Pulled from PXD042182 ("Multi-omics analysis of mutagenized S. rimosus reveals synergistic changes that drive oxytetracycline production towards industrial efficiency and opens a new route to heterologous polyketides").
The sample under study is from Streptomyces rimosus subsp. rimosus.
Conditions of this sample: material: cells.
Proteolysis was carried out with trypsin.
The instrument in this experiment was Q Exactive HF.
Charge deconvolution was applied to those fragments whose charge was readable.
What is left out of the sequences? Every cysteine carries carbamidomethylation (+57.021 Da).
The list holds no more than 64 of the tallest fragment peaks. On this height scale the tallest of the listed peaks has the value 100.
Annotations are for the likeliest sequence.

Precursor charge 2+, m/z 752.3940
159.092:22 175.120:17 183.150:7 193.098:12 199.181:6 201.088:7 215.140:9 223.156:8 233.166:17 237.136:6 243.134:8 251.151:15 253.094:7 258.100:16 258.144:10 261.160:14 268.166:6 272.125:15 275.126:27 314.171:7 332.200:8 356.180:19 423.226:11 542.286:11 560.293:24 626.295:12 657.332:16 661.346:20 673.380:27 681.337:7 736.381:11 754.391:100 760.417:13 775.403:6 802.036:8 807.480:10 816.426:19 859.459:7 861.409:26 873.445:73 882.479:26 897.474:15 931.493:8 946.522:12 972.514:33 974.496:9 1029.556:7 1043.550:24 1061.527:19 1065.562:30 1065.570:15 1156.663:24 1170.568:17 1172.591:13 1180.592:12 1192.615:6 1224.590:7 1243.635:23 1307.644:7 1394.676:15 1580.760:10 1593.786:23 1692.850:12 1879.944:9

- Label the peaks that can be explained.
  y1 at 175.120; y9 at 873.445; y10 at 972.514; y11 at 1043.550; y12 at 1172.591; y13 at 1243.635; b2 at 261.160; b3 at 332.200; b9 at 816.426; a2 at 233.166; int AEA at 272.125; int LAE at 314.171

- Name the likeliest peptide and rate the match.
  FLAEAVGGAELEAAR [99%]

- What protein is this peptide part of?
  Acyl-CoA dehydrogenase (mmgC10, A0ABY3Z2E0), residues 478 to 492.